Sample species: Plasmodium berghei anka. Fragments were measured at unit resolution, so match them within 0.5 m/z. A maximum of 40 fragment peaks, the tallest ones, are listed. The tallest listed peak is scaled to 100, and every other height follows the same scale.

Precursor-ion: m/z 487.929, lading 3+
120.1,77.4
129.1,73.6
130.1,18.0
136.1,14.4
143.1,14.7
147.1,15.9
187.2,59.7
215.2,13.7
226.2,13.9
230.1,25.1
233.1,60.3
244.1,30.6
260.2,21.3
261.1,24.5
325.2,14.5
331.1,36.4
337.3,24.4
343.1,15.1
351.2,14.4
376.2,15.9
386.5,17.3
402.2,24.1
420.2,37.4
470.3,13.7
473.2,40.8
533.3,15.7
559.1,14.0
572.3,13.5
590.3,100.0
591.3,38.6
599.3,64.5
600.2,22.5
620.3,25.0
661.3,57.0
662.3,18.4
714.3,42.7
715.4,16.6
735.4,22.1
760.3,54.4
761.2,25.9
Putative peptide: TKISENQAGLC[Carbamidomethyl]LK
Confidence: 0.99
Modifications: carbamidomethylation on C11 | Chemical formula: C61H108N18O21S | Monoisotopic mass: 1460.7657 Da | Bond coverage: 10 of 12
Peaks accounted for:
120.1,77.4 = none
129.1,73.6 = y1-H2O
130.1,18.0 = none
136.1,14.4 = none
143.1,14.7 = none
147.1,15.9 = y1
187.2,59.7 = none
215.2,13.7 = none
226.2,13.9 = none
230.1,25.1 = b2
233.1,60.3 = none
244.1,30.6 = none
260.2,21.3 = y2
261.1,24.5 = none
325.2,14.5 = b3-H2O
331.1,36.4 = y6^2
337.3,24.4 = b6^2
343.1,15.1 = b3
351.2,14.4 = none
376.2,15.9 = none
386.5,17.3 = none
402.2,24.1 = y3-H2O or a4
420.2,37.4 = y3
470.3,13.7 = none
473.2,40.8 = none
533.3,15.7 = y4
559.1,14.0 = b5
572.3,13.5 = y5-H2O
590.3,100.0 = y5
591.3,38.6 = y5+i
599.3,64.5 = none
600.2,22.5 = none
620.3,25.0 = none
661.3,57.0 = y6
662.3,18.4 = y6+i
714.3,42.7 = none
715.4,16.6 = none
735.4,22.1 = none
760.3,54.4 = none
761.2,25.9 = none